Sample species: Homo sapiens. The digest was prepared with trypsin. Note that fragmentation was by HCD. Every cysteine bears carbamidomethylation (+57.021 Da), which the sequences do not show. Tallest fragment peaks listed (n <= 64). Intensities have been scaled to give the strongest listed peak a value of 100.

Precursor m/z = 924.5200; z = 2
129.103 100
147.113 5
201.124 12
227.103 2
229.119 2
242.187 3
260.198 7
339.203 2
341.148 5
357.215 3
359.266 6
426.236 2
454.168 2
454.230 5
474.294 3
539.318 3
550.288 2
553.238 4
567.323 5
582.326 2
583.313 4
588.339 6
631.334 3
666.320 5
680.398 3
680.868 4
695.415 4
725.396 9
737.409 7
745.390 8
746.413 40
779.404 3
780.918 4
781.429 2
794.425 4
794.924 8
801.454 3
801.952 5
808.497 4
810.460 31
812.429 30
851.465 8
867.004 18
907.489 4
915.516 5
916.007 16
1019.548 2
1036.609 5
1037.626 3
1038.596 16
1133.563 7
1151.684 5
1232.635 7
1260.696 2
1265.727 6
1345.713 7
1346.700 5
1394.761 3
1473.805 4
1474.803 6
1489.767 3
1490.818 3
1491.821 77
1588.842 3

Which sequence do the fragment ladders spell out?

Charge 2+ and m/z 924.5200 put the neutral mass of the precursor at 1847.025 Da.

With water plus a proton (19.018) as the starting point, the y ladder from the C-terminus reads:
y1 147.113: +128.095 = K
y2 260.198: +113.085 = L/I
y3 359.266: +99.068 = V
y4 474.294: +115.028 = D
y5 588.339: +114.045 = N
y6 725.396: +137.057 = H
y7 812.429: +87.033 = S
y9 1038.596: +226.167 = a mass that would fit L/I + L/I
y10 1151.684: +113.088 = L/I
y11 1265.727: +114.043 = N
y12 1394.761: +129.034 = E
y13 1491.821: +97.060 = P
Delta (MH+ - last y): 356.21 = residues left unassigned

b ions read from the N-terminal end; the starting point is a proton (1.007):
b2 229.119: +228.112 = perhaps D + L/I, or E + V, or M + P (order unknown)
b3 357.215: +128.096 = K
b5 583.313: +226.098 = perhaps E + P (order unknown)
b? 1036.609: +453.296 = residues left unassigned
b? 1260.696: +224.087 = perhaps H + S (order unknown)
b? 1489.767: +229.071 = perhaps D + N (order unknown)
b? 1588.842: +99.075 = V
From the final b ion to the whole peptide (MH+ minus water): 241.18 = perhaps K + L/I (order unknown)

These steps get as far as (228.112 Da)KPENL(226.167 Da)SHNDVLK, leaving the gaps open. Mass does not tell L from I, so L stands for either.

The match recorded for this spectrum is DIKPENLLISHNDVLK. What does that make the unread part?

Gap 228.112 -> DI (228.111)
Gap 226.167 -> LI (226.168)
The whole peptide comes to 1847.015 Da, against 1847.025 measured.

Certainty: very strong
Explained peaks: 129.103 [y1-H2O], 147.113 [y1], 201.124 [a2], 227.103 [int. PE], 229.119 [b2], 242.187 [y2-H2O], 260.198 [y2], 339.203 [b3-H2O], 341.148 [int. PEN], 357.215 [b3], 359.266 [y3], 454.168 [int. SHND], 454.230 [int. PENL], 474.294 [y4], 583.313 [b5], 588.339 [y5], 680.398 [int. PENLLI], 725.396 [y6], 737.409 [y13-H2O++], 745.390 [b13++], 746.413 [y13++], 794.425 [y7-H2O], 794.924 [b14++], 801.454 [y14-H2O++], 801.952 [y14-NH3++], 810.460 [y14++], 812.429 [y7], 851.465 [b15++], 867.004 [y15++], 915.516 [parent-H2O++], 916.007 [parent-NH3++], 1036.609 [b9], 1038.596 [y9], 1151.684 [y10], 1260.696 [b11], 1265.727 [y11], 1394.761 [y12], 1473.805 [y13-H2O], 1474.803 [y13-NH3], 1489.767 [b13], 1491.821 [y13], 1588.842 [b14]